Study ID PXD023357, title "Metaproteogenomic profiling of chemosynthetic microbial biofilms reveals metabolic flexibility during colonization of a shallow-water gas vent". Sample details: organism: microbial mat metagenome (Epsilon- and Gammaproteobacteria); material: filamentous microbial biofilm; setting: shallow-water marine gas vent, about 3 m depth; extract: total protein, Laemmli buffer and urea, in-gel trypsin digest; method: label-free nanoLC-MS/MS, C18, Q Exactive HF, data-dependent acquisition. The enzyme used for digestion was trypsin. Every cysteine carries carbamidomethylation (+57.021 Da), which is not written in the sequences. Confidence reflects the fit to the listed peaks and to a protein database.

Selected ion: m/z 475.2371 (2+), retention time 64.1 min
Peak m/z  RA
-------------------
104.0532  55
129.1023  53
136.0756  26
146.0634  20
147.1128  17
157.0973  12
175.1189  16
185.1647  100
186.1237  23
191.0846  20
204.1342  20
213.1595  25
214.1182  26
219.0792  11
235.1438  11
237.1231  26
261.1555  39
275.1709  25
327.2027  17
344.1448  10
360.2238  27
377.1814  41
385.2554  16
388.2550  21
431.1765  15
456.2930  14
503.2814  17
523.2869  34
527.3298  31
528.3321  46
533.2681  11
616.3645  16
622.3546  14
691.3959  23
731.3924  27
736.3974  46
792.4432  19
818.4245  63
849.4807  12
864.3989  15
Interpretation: MSDLN[+0.9840]LAGK
Assignment confidence: 99%
Not ruled out: none
Calculated mass: 948.4586 Da | Precursor error: +1.1 ppm | Bonds covered: 8 of 8 | Residues whose order the peaks leave open: none
Marked peaks:
818.4245 y8
104.0532 imm M
129.1023 y1-H2O
731.3924 y7
275.1709 y3
186.1237 y2-H2O
388.2550 y4
204.1342 y2
191.0846 a2
503.2814 y5
147.1128 y1
616.3645 y6
431.1765 internal SDLN[+0.9840]
219.0792 b2
344.1448 internal DLN[+0.9840]